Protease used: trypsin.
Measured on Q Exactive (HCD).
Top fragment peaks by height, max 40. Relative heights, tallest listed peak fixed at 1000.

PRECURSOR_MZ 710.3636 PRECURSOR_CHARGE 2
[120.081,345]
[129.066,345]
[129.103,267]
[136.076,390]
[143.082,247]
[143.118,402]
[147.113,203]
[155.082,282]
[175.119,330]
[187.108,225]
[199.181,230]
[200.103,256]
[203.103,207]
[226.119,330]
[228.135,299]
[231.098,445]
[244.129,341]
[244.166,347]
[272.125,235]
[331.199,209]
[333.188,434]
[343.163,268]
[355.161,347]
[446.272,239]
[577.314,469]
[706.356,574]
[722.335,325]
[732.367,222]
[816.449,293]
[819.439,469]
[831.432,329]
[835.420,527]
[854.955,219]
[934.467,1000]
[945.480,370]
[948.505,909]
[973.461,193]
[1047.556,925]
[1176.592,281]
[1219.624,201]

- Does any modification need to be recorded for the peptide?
  No, none.

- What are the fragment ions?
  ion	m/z
y1	175.12
y3	333.19
y4	446.27
y5	577.31
y6	706.36
y7	819.44
y8	934.47
y9	1047.56
y10	1176.59
b2	143.08
b3	244.13
b3-18	226.12
b4-18	355.16
int. TE-28	203.10
int. TE	231.10

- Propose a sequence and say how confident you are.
  AATELDLEMIASR (prob. 0.99)

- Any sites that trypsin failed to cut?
  Zero missed sites.

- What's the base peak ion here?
  The ion y8 accounts for m/z 934.467: the last 8 residues (DLEMIASR), charge 1+.

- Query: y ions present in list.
  y1, y3, y4, y5, y6, y7, y8, y9 and y10.

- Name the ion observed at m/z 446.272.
  The annotation at m/z 446.272 is y4, which stands for the last 4 residues (IASR), charge 1+.